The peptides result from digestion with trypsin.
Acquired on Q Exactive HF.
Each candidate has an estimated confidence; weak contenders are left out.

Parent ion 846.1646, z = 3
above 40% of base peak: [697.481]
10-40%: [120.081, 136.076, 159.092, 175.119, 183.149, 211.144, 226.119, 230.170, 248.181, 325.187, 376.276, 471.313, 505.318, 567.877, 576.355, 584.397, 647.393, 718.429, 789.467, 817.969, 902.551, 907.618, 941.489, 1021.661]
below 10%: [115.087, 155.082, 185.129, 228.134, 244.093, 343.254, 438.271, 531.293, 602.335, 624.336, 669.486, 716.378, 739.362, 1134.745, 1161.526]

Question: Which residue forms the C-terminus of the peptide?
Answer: Lysine, i.e. K.

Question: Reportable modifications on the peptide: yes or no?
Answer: Yes, as follows: a TMT 6/10/11-plex tag on the N-terminus and a TMT 6/10/11-plex tag on K20.

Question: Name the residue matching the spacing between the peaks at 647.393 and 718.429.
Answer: A difference of 71.036 is observed; it matches alanine (A), residue mass 71.037.

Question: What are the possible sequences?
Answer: (+229.16)-LQLIPLNLADDQAIAAAAEK(+229.16), probability 99%

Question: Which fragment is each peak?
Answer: 376.276: y1; 505.318: y2; 576.355: y3; 647.393: y4; 718.429: y5; 789.467: y6; 902.551: y7; 343.254: b1; 471.313: b2; 584.397: b3; 697.481: b4; 907.618: b6; 1021.661: b7; 1134.745: b8; 669.486: a4; 183.149: IP-CO internal; 185.129: LA internal; 211.144: IP internal; 228.134: LN internal; 244.093: DQ internal; 325.187: PLN internal; 438.271: IPLN internal; 624.336: PLNLAD internal; 230.170: intact tag

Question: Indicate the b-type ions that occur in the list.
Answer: b1, b2, b3, b4, b6, b7 and b8.